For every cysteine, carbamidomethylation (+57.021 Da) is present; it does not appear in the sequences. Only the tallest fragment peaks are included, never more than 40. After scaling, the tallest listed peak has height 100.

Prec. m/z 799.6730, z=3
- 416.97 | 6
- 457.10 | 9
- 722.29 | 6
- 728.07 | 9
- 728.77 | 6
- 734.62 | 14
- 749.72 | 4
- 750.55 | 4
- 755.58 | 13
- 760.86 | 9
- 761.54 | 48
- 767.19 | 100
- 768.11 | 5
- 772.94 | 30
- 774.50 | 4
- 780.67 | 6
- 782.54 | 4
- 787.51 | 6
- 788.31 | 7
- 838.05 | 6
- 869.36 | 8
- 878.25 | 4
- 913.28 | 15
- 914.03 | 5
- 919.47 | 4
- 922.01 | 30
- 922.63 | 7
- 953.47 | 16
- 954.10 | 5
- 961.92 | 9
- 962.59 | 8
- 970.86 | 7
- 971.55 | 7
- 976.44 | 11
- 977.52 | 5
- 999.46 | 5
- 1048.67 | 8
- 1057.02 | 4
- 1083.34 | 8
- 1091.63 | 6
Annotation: 457.10 (y4), 416.97 (b6++), 780.67 (b13++), 970.86 (b16++), 760.86 (b19+++), 1083.34 (y10-H3PO4), 961.92 (b16-H2O++), 1091.63 (b19-H3PO4++), 728.07 (b19-H3PO4+++), 767.19 (precursor-H3PO4+++)
Candidates:
* QRDLYRPLSSDDLDS[+79.9663]VGDS[+79.9663]V - 0.50
* QRDLYRPLSS[+79.9663]DDLDSVGDS[+79.9663]V - 0.15
* QRDLYRPLS[+79.9663]SDDLDSVGDS[+79.9663]V - 0.15
Neutral mass: 2395.997 Da

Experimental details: Sample species: Mus musculus. Sample conditions: material: secondary neurospheres (neural stem cells). Proteins were digested with trypsin. Instrument | LTQ Orbitrap. The fragment scans are low resolution (about ±0.5 m/z).